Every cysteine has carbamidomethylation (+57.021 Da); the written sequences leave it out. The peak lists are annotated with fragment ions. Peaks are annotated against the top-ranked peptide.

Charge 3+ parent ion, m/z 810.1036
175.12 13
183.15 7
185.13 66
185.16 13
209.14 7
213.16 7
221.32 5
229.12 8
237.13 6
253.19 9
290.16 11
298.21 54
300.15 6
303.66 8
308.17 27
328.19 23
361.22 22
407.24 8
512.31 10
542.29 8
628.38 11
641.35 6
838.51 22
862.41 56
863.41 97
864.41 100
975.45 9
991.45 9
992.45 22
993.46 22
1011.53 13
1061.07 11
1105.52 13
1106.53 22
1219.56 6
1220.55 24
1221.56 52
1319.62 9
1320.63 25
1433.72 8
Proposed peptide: not identified
Measured neutral mass: 2427.289 Da

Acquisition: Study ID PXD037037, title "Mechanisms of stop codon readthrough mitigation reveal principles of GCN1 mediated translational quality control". The study covers Caenorhabditis elegans and Homo sapiens. Peptides were generated by digestion with trypsin. Instrument and fragmentation method: Q Exactive HF, HCD.